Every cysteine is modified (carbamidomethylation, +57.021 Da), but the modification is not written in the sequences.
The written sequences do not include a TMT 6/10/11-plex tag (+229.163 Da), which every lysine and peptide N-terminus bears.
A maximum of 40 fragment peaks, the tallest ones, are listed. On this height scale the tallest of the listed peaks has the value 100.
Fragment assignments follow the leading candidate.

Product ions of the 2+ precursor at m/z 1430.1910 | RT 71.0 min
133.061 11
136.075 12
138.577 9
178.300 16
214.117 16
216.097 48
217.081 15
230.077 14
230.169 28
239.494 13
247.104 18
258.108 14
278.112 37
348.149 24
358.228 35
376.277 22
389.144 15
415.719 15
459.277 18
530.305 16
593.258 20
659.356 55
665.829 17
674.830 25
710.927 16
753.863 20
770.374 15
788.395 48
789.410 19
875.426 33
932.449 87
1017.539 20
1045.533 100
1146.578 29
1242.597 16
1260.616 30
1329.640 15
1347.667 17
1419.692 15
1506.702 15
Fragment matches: {"b8+": 1045.533, "b7+": 932.449, "b4+": 659.356, "int(TN)": 216.097, "b5+": 788.395, "int(YN)": 278.112, "b1+": 358.228, "b6+": 875.426, "b10+": 1260.616, "b9+": 1146.578, "cleaved tag": 230.169, "y3+": 348.149, "a8+": 1017.539, "b2+": 459.277, "y2+": 247.104, "b11+": 1347.667, "b10-H2O+": 1242.597, "b3+": 530.305, "int(NV)": 214.117, "b11-H2O+": 1329.640, "int(ES)": 217.081, "b5-H2O+": 770.374, "y2-NH3+": 230.077, "Y immonium": 136.075, "y1+": 133.061}
Proposed peptide: QTAEESGITNSASSTLLSEYNVTNN, very strong, 99%
Formula: C115[13C]4H192N31[15N]O49
Precursor error: +1.9 ppm
Share of listed intensity explained: 75%
Backbone bonds with an ion: 14 of 24
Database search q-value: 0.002
Cleavage: one end was not made by the enzyme
Order taken from the database: A12-V22

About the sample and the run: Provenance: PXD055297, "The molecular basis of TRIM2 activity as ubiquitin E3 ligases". Organisms in this study: Homo sapiens and Mus musculus. Recorded for this sample: method: TMT isobaric labelling, high pH reversed-phase fractionation, nanoLC-MS/MS DDA; fraction: fraction 7. The digesting enzyme was trypsin. The experiment used HCD for fragmentation.